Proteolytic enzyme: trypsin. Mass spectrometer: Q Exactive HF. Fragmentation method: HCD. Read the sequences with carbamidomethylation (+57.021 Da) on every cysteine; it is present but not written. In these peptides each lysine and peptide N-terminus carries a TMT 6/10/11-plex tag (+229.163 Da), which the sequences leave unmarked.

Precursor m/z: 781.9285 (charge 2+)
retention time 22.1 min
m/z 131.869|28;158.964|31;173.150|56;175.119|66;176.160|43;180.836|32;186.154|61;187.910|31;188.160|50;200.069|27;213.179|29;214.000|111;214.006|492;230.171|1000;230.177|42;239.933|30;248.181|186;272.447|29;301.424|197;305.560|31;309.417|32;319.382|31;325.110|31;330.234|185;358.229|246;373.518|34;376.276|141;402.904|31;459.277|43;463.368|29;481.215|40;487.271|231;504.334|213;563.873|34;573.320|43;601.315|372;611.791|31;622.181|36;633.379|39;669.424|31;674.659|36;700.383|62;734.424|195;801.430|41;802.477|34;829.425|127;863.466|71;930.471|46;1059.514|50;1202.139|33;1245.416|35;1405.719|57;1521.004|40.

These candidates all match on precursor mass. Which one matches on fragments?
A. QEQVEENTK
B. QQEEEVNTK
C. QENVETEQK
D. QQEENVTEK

The peptide is QENVETEQK (C). b and y ions matched to peaks: 3 for A, 2 for B, 12 for C and 2 for D.

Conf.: confident, 99%
Assignments:
| m/z | ion |
|---|---|
| 376.276 | y1 |
| 504.334 | y2 |
| 633.379 | y3 |
| 734.424 | y4 |
| 863.466 | y5 |
| 358.229 | b1 |
| 487.271 | b2 |
| 601.315 | b3 |
| 700.383 | b4 |
| 829.425 | b5 |
| 930.471 | b6 |
| 1059.514 | b7 |
| 330.234 | a1 |
| 459.277 | a2 |
| 573.320 | a3 |
| 801.430 | a5 |
| 230.171 | whole tag |